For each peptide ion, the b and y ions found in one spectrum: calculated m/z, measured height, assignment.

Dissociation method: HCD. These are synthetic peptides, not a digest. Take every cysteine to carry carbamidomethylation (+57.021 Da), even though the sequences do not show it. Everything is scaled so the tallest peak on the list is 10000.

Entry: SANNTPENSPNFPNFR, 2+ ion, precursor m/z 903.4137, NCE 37
mass=159.076, height=1400 b2
mass=175.119, height=1400 y1
mass=273.119, height=600 b3
mass=322.187, height=700 y2
mass=387.162, height=600 b4
mass=436.230, height=400 y3
mass=488.210, height=1100 b5
mass=533.283, height=7402 y4
mass=659.812, height=200 y11^2+
mass=680.352, height=1600 y5
mass=794.394, height=500 y6
mass=891.447, height=5801 y7
mass=978.479, height=2400 y8
mass=1092.522, height=2400 y9
mass=1221.565, height=900 y10
mass=1318.617, height=10000 y11
mass=1419.665, height=400 y12
mass=1533.708, height=200 y13

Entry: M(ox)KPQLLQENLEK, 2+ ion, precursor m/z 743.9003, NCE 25
mass=147.113, height=400 y1
mass=276.138, height=5298 b2
mass=389.239, height=200 y3
mass=501.249, height=200 b4
mass=503.282, height=500 y4
mass=549.784, height=200 b9^2+
mass=606.335, height=2800 y10^2+
mass=614.333, height=500 b5
mass=632.325, height=400 y5
mass=670.383, height=400 y11^2+
mass=670.848, height=500 b11^2+
mass=727.417, height=500 b6
mass=760.384, height=800 y6
mass=855.476, height=200 b7
mass=873.468, height=1100 y7
mass=984.518, height=300 b8
mass=986.552, height=500 y8
mass=1098.561, height=200 b9
mass=1114.610, height=300 y9
mass=1211.645, height=10000 b10
mass=1340.688, height=400 b11

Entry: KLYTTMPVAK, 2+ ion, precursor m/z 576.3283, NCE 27
mass=147.113, height=1400 y1
mass=218.150, height=1600 y2
mass=242.186, height=1600 b2
mass=405.250, height=800 b3
mass=414.271, height=2300 y4
mass=418.223, height=200 b7^2+
mass=503.276, height=200 b9^2+
mass=506.297, height=200 b4
mass=545.312, height=600 y5
mass=607.345, height=200 b5
mass=646.359, height=1300 y6
mass=738.385, height=1600 b6
mass=747.407, height=2900 y7
mass=910.470, height=10000 y8
mass=934.507, height=1300 b8
mass=1005.544, height=1300 b9
mass=1023.554, height=5298 y9

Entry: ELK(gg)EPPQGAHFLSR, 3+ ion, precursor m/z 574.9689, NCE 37
mass=175.119, height=2200 y1
mass=262.151, height=700 y2
mass=330.185, height=900 y5^2+
mass=375.235, height=1300 y3
mass=394.214, height=500 y7^2+
mass=458.243, height=700 y8^2+
mass=485.272, height=1200 b3
mass=506.770, height=6899 y9^2+
mass=522.303, height=3301 y4
mass=555.296, height=10000 y10^2+
mass=614.314, height=300 b4
mass=659.362, height=2500 y5
mass=730.399, height=1000 y6
mass=787.421, height=5000 y7
mass=915.480, height=2300 y8
mass=1012.532, height=4600 y9
mass=1109.585, height=1500 y10

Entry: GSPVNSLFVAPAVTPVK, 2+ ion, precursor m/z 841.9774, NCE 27
mass=147.113, height=400 y1
mass=242.114, height=1200 b3
mass=341.182, height=1200 b4
mass=343.234, height=2500 y3
mass=444.282, height=2000 y4
mass=455.225, height=800 b5
mass=542.257, height=800 b6
mass=543.350, height=200 y5
mass=655.341, height=1100 b7
mass=711.440, height=5400 y7
mass=769.951, height=3899 y15^2+
mass=782.477, height=7002 y8
mass=802.409, height=800 b8
mass=881.545, height=5898 y9
mass=901.478, height=500 b9
mass=972.515, height=500 b10
mass=1028.614, height=10000 y10
mass=1141.698, height=2600 y11
mass=1228.730, height=2400 y12
mass=1239.673, height=100 b13
mass=1340.721, height=100 b14
mass=1342.773, height=3201 y13
mass=1441.841, height=400 y14

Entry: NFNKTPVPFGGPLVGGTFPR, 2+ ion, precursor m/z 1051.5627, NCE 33
mass=175.119, height=700 y1
mass=262.119, height=3601 b2
mass=272.172, height=300 y2
mass=376.162, height=1700 b3
mass=419.240, height=200 y3
mass=504.257, height=1400 b4
mass=577.309, height=300 y5
mass=605.304, height=5400 b5
mass=634.331, height=1200 y6
mass=651.354, height=700 y13^2+
mass=801.425, height=900 b7
mass=863.986, height=300 y17^2+
mass=943.536, height=700 y9
mass=1000.557, height=400 y10
mass=1057.579, height=1700 y11
mass=1204.647, height=300 y12
mass=1301.700, height=9502 y13
mass=1400.769, height=300 y14
mass=1497.821, height=10000 y15
mass=1598.869, height=1700 y16

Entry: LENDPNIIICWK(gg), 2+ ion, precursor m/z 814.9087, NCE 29
mass=243.134, height=5298 b2
mass=261.156, height=8198 y1
mass=357.177, height=1300 b3
mass=447.235, height=8501 y2
mass=472.204, height=3999 b4
mass=579.310, height=1000 y8^2+
mass=607.266, height=10000 y3
mass=683.299, height=1200 b6
mass=720.350, height=6001 y4
mass=796.384, height=3999 b7
mass=833.434, height=4099 y5
mass=909.468, height=2100 b8
mass=946.518, height=800 y6
mass=1022.552, height=1000 b9
mass=1060.561, height=600 y7
mass=1157.614, height=5298 y8
mass=1272.641, height=800 y9
mass=1386.683, height=1000 y10

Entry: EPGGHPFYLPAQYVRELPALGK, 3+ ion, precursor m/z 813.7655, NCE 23
mass=204.134, height=1818 y2
mass=478.204, height=2727 b5
mass=721.412, height=909 y13^2+
mass=981.546, height=10000 y17^2+
mass=1118.581, height=1818 b20^2+
mass=1147.092, height=909 b21^2+

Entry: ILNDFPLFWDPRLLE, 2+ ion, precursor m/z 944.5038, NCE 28
mass=148.060, height=100 y1
mass=227.175, height=1300 b2
mass=341.218, height=400 b3
mass=456.245, height=1200 b4
mass=603.314, height=700 b5
mass=627.382, height=10000 y5
mass=643.351, height=1000 y10^2+
mass=700.366, height=400 b6
mass=716.885, height=300 y11^2+
mass=742.409, height=800 y6
mass=814.435, height=200 b13^2+
mass=928.489, height=1400 y7
mass=960.519, height=200 b8
mass=1075.557, height=1300 y8
mass=1146.598, height=100 b9
mass=1188.641, height=600 y9
mass=1261.625, height=100 b10
mass=1285.694, height=6401 y10
mass=1432.762, height=600 y11
mass=1547.789, height=400 y12
mass=1661.832, height=400 y13

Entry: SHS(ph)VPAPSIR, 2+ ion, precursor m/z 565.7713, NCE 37
mass=175.119, height=1500 y1
mass=225.098, height=5898 b2
mass=288.203, height=200 y2
mass=375.235, height=100 y3
mass=392.097, height=600 b3
mass=472.288, height=900 y4
mass=522.255, height=100 y9^2+
mass=543.325, height=300 y5
mass=640.378, height=10000 y6
mass=739.446, height=2600 y7
mass=906.444, height=200 y8

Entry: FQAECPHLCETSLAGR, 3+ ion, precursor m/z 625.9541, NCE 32
mass=175.119, height=700 y1
mass=232.140, height=700 y2
mass=252.150, height=100 y5^2+
mass=276.134, height=5601 b2
mass=303.178, height=1100 y3
mass=347.171, height=800 b3
mass=416.262, height=600 y4
mass=435.682, height=100 b7^2+
mass=447.211, height=100 y8^2+
mass=476.214, height=100 b4
mass=503.294, height=1100 y5
mass=503.753, height=100 y9^2+
mass=572.282, height=4399 y10^2+
mass=604.341, height=1400 y6
mass=620.809, height=7202 y11^2+
mass=700.824, height=2600 y12^2+
mass=733.384, height=1200 y7
mass=765.345, height=1300 y13^2+
mass=800.864, height=10000 y14^2+
mass=864.893, height=300 y15^2+
mass=893.415, height=4399 y8
mass=1006.499, height=2900 y9
mass=1143.557, height=800 y10
mass=1240.610, height=1899 y11
mass=1400.641, height=100 y12